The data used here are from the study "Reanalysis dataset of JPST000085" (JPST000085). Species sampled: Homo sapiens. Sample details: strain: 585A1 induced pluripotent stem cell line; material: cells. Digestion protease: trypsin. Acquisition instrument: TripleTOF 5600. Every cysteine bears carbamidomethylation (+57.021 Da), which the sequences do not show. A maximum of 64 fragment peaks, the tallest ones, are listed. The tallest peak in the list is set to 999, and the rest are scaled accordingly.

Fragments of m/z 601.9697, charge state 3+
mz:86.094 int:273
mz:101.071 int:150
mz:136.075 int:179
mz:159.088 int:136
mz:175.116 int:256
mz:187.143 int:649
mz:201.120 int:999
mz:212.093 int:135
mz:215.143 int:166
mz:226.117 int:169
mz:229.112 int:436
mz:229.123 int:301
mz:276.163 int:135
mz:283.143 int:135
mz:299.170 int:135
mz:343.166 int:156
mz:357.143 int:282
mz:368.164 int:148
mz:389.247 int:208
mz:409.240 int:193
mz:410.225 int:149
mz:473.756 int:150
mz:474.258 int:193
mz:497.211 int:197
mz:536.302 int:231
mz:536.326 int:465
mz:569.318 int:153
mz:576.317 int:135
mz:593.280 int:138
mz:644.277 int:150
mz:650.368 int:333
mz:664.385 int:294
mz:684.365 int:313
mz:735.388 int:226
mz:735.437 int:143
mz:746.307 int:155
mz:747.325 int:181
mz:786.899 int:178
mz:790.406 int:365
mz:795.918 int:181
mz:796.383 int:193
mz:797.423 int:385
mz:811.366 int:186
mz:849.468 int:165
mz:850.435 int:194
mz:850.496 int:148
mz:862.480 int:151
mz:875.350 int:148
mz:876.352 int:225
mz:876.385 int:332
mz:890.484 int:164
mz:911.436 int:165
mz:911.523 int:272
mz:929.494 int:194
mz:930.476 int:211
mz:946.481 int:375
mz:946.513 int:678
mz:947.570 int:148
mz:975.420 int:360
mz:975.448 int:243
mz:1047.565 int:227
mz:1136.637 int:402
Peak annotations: y(1) +R at 175.12; y(2) +T at 276.16; y(3) +I at 389.25; y(4) +F at 536.33; y(5) +Q at 664.39; y(7) +NA at 849.47; y(8) +P at 946.51; y(8)++ at 473.76; y(9) +T at 1047.57; b(2) +TL at 215.14; y(8)-NH3 at 929.49; a(2) at 187.14; internal PNA at 283.14; internal PGSD at 357.14; imm L/I at 86.09; imm Q at 101.07
Plausible peptides:
1. TLPGSDWTPNAQFITR (confidence 99%)
Modifications: none
Elemental formula: C81H122N22O25
Calculated monoisotopic mass: 1802.8951 Da
Precursor error: -4.4 ppm
Intensity explained: 29%
Bonds covered: 9 of 15
Protein match: Methionine--tRNA ligase, cytoplasmic (MARS1, P56192)
Taxon: Homo sapiens